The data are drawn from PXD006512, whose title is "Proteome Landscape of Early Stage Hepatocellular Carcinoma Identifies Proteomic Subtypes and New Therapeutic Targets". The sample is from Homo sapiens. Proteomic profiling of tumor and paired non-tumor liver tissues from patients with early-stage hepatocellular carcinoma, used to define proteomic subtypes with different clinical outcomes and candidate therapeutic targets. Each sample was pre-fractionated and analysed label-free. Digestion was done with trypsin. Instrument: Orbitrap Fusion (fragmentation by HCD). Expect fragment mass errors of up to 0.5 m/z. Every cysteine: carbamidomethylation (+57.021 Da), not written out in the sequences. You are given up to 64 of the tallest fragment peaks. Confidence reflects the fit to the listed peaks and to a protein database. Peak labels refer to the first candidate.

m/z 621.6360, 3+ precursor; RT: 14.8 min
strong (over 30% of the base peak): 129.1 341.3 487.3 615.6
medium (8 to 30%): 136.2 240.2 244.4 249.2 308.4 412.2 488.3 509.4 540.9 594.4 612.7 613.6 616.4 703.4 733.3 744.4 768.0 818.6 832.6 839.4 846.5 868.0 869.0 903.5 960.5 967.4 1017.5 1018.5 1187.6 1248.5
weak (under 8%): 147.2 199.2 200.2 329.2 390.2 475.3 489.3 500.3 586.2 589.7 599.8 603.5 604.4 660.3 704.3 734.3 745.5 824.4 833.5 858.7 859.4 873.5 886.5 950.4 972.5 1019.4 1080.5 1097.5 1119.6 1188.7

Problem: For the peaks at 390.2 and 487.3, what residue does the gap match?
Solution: The observed gap, 97.1, agrees with the residue mass of proline (P), 97.1.

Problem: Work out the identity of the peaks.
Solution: y4 390.2; y5 487.3; y5++ 244.4; y6++ 308.4; y7 744.4; y8 873.5; y9 960.5; y10 1017.5; y10++ 509.4; y12 1187.6; y12++ 594.4; y14++ 703.4; y15++ 768.0; y16++ 832.6; y17++ 868.0; b2 200.2; b3 329.2; b7 733.3; b8 846.5; b9 903.5; b11 1119.6; b12 1248.5; y10-H2O++ 500.3; b9-NH3 886.5; b10-H2O 972.5; y5 13C 488.3; b7 13C 734.3; y7 13C 745.5; y10 13C 1018.5; y12 13C 1188.7

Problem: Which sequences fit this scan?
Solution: KAEESMGIGSEEKPGTGR (99%)